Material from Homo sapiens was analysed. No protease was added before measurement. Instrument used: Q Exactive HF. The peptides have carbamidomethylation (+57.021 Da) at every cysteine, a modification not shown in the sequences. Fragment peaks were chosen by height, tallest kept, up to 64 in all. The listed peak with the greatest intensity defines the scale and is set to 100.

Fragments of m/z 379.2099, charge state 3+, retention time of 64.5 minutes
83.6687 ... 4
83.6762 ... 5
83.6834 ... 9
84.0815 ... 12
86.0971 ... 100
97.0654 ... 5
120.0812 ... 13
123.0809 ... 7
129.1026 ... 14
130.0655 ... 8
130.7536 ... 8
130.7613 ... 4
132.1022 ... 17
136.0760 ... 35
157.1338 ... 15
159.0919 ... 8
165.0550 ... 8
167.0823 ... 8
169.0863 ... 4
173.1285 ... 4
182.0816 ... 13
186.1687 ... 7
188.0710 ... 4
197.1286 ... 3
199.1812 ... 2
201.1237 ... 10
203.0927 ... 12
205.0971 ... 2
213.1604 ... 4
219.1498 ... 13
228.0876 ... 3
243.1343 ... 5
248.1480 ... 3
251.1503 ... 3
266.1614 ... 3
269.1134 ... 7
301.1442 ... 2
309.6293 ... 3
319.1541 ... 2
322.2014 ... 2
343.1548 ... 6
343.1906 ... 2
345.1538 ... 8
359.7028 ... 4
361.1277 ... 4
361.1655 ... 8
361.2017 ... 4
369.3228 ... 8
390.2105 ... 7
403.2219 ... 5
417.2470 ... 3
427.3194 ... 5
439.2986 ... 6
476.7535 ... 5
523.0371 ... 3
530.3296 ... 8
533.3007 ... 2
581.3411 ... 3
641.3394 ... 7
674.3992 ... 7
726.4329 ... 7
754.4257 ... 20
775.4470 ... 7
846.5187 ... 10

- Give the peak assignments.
  182.0816 is y(1), 269.1134 is y(2), 266.1614 is b(2), 641.3394 is b(5), 754.4257 is b(6), 248.1480 is b(2)-H2O, 726.4329 is a(6), 84.0815 is immonium K-NH3, 86.0971 is immonium L/I, 120.0812 is immonium F, 136.0760 is immonium Y

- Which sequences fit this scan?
  KHFEVLISY
Reliability: 0.99
Also possible: none